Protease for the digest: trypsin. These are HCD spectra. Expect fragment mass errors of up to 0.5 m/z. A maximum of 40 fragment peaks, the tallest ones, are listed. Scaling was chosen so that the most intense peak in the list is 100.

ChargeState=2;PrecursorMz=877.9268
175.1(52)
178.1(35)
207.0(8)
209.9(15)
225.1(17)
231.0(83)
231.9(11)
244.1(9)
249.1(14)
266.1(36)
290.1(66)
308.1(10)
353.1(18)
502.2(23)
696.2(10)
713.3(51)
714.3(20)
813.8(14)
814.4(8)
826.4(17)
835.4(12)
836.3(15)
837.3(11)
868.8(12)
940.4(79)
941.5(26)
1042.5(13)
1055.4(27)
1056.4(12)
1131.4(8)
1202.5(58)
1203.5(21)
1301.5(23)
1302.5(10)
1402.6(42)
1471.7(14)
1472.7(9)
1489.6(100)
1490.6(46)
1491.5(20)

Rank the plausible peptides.
1. KHSTVFDNLPNPDDR [firm]

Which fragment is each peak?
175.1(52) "y1"
178.1(35) "unknown"
207.0(8) "unknown"
209.9(15) "unknown"
225.1(17) "unknown"
231.0(83) "unknown"
231.9(11) "unknown"
244.1(9) "unknown"
249.1(14) "b2-NH3"
266.1(36) "b2"
290.1(66) "y2"
308.1(10) "unknown"
353.1(18) "b3"
502.2(23) "y4"
696.2(10) "y6-NH3"
713.3(51) "y6"
714.3(20) "y6+i"
813.8(14) "y14²⁺"
814.4(8) "unknown"
826.4(17) "y7"
835.4(12) "unknown"
836.3(15) "unknown"
837.3(11) "unknown"
868.8(12) "parent-H2O²⁺"
940.4(79) "y8"
941.5(26) "y8+i"
1042.5(13) "b9"
1055.4(27) "y9"
1056.4(12) "y9+i"
1131.4(8) "unknown"
1202.5(58) "y10"
1203.5(21) "y10+i"
1301.5(23) "y11"
1302.5(10) "y11+i"
1402.6(42) "y12"
1471.7(14) "y13-H2O"
1472.7(9) "y13-H2O+i"
1489.6(100) "y13"
1490.6(46) "y13+i"
1491.5(20) "unknown"